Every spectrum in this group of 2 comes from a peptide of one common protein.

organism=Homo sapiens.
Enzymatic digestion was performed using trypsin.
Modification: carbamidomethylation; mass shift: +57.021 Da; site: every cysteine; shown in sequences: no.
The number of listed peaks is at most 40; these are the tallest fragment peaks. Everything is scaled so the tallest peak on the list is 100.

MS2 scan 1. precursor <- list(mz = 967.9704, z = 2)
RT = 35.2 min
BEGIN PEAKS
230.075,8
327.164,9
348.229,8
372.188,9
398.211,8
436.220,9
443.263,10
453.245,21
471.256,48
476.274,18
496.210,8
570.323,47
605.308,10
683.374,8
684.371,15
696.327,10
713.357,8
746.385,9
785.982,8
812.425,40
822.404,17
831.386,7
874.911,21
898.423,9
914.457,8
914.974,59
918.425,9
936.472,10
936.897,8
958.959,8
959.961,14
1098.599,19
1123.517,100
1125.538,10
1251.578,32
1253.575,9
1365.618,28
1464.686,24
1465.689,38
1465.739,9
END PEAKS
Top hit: VSQGVVNQPEYEEEISK
Probability: 99%
Marked peaks:
BEGIN PEAKS
230.075,8 ?
327.164,9 ?
348.229,8 ?
372.188,9 b(4)
398.211,8 ?
436.220,9 ?
443.263,10 a(5)
453.245,21 b(5)-18
471.256,48 b(5)
476.274,18 y(4)
496.210,8 ?
570.323,47 b(6)
605.308,10 y(5)
683.374,8 ?
684.371,15 b(7)
696.327,10 ?
713.357,8 ?
746.385,9 ?
785.982,8 ?
812.425,40 b(8)
822.404,17 ?
831.386,7 ?
874.911,21 y(15)^2
898.423,9 ?
914.457,8 ?
914.974,59 ?
918.425,9 y(16)^2
936.472,10 ?
936.897,8 ?
958.959,8 parent-18^2
959.961,14 ?
1098.599,19 ?
1123.517,100 y(9)
1125.538,10 ?
1251.578,32 y(10)
1253.575,9 ?
1365.618,28 y(11)
1464.686,24 y(12)
1465.689,38 y(12) M+1
1465.739,9 ?
END PEAKS

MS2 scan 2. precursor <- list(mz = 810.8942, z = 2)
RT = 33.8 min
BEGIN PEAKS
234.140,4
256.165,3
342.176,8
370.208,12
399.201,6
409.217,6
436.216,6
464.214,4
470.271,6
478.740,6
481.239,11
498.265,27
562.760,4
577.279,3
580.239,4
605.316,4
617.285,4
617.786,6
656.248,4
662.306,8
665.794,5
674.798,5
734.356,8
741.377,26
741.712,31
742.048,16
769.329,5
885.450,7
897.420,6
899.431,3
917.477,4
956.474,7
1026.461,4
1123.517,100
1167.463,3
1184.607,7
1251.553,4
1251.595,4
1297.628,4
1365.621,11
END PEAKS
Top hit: GVVNQPEYEEEISK
Probability: 99%
Marked peaks:
BEGIN PEAKS
234.140,4 ?
256.165,3 b(3)
342.176,8 internal-VNQ
370.208,12 b(4)
399.201,6 ?
409.217,6 ?
436.216,6 ?
464.214,4 ?
470.271,6 a(5)
478.740,6 ?
481.239,11 b(5)-17
498.265,27 b(5)
562.760,4 ?
577.279,3 ?
580.239,4 ?
605.316,4 y(5)
617.285,4 y(10)-18^2
617.786,6 ?
656.248,4 ?
662.306,8 ?
665.794,5 ?
674.798,5 y(11)-17^2
734.356,8 y(6)
741.377,26 ?
741.712,31 ?
742.048,16 ?
769.329,5 ?
885.450,7 ?
897.420,6 y(7)
899.431,3 ?
917.477,4 ?
956.474,7 ?
1026.461,4 y(8)
1123.517,100 y(9)
1167.463,3 ?
1184.607,7 ?
1251.553,4 ?
1251.595,4 ?
1297.628,4 ?
1365.621,11 y(11)
END PEAKS

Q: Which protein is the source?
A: 2-oxoglutarate dehydrogenase complex component E1 (OGDH, Q02218).

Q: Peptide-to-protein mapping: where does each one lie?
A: VSQGVVNQPEYEEEISK (545-561), GVVNQPEYEEEISK (548-561).

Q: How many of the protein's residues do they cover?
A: 2% coverage, from 17 of 1023 residues.